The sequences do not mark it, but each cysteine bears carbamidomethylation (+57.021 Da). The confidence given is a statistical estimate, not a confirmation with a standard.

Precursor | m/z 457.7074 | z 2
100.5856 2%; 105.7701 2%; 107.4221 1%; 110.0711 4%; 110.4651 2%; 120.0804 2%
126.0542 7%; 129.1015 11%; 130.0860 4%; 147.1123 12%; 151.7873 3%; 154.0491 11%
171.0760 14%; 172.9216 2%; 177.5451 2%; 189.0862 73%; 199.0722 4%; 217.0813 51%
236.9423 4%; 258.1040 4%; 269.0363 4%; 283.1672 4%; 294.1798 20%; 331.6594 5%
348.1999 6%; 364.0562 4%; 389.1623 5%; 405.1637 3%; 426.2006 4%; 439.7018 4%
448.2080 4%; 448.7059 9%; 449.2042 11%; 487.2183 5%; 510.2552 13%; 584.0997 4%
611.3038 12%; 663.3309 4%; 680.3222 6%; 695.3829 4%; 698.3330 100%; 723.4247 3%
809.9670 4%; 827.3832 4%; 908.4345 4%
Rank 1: SESTSEFK
P(correct): 0.99
Molecular formula: C38H59N9O17; Monoisotopic mass: 913.4029 Da; Precursor mass error: -2.9 ppm; Explained intensity: 70%; Observed mass: 913.400 Da; Order not shown by the fragments: S5-E6
Explained peaks: 698.3330 = y6, 189.0862 = a2, 217.0813 = b2, 294.1798 = y2, 510.2552 = y4, 147.1123 = y1, 611.3038 = y5, 129.1015 = y1-H2O, 448.7059 = precursor-H2O^2, 680.3222 = y6-H2O, 827.3832 = y7, 130.0860 = y1-NH3, 199.0722 = b2-H2O, 405.1637 = b4, 120.0804 = Imm-F

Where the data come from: Recorded for this sample: run type: standard. Fragment ions were generated by HCD. Material: synthetic peptides.